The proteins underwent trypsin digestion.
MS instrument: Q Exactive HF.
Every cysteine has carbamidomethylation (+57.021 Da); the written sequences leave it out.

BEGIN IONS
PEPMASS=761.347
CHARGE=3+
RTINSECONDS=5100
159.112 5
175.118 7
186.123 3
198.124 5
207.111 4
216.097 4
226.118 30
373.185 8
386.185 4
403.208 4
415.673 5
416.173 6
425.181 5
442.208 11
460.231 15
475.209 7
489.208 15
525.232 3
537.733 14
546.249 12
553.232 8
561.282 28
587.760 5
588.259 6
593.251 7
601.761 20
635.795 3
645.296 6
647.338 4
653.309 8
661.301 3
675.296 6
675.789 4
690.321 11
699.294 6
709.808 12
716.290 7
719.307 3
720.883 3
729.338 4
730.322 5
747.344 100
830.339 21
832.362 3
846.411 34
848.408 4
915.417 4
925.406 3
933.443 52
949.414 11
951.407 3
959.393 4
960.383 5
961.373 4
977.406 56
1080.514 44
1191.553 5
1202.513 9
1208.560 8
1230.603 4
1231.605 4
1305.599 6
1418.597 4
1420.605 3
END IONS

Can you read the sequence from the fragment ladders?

Precursor m/z 761.347 at 3+ works out to 2281.019 Da neutral mass.

y series | from C-terminus | start H2O + H+ (19.018):
y1 175.118: +156.100 = R
y3 403.208: +228.090 = a mass that would fit M + P, or N + N
y4 460.231: +57.023 = G
y5 561.282: +101.051 = T
y6 690.321: +129.039 = E
y7 747.344: +57.023 = G
y8 846.411: +99.067 = V
y9 933.443: +87.032 = S
y10 1080.514: +147.071 = F
y11 1208.560: +128.046 = Q
Between the last y ion and the whole peptide (MH+): 1073.47 = residues left unassigned

b ions, from the N-terminus, starting at a proton (1.007):
b ion 416.173: +415.166 = residues left unassigned
b ion 553.232: +137.059 = H
b ion 716.290: +163.058 = Y
b ion 830.339: +114.049 = N
b ion 977.406: +147.067 = F
b ion 1202.513: +225.107 = a mass that would fit P + Q

Between the cleavages of b 977.406 and y 1208.560, by the precursor mass: 97.07 = P

From these steps alone: (415.166 Da)HYNFPQFSVGETG(228.090 Da)R.

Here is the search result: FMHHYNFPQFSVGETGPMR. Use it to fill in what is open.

The gap of 415.166 is FMH, calculated 415.168.
The gap of 228.090 is PM, calculated 228.093.
Its calculated mass is 2281.020 Da, and the precursor gives 2281.019.

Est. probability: 99%
Identified fragments: 175.118: y1 | 198.124: internal-PQ-CO | 226.118: internal-PQ | 373.185: internal-FPQ | 386.185: y3-NH3 | 403.208: y3 | 415.673: b6++ | 416.173: b3 | 425.181: internal-YNF | 460.231: y4 | 489.208: b7++ | 537.733: b8++ | 553.232: b4 | 561.282: y5 | 593.251: b9-NH3++ | 601.761: b9++ | 653.309: y12++ | 675.296: b10++ | 690.321: y6 | 709.808: b11-H2O++ | 716.290: b5 | 729.338: y7-H2O | 730.322: y7-NH3 | 747.344: y7 | 830.339: b6 | 846.411: y8 | 933.443: y9 | 949.414: a7 | 959.393: b7-H2O | 960.383: b7-NH3 | 977.406: b7 | 1080.514: y10 | 1191.553: y11-NH3 | 1202.513: b9 | 1208.560: y11 | 1418.597: b11-H2O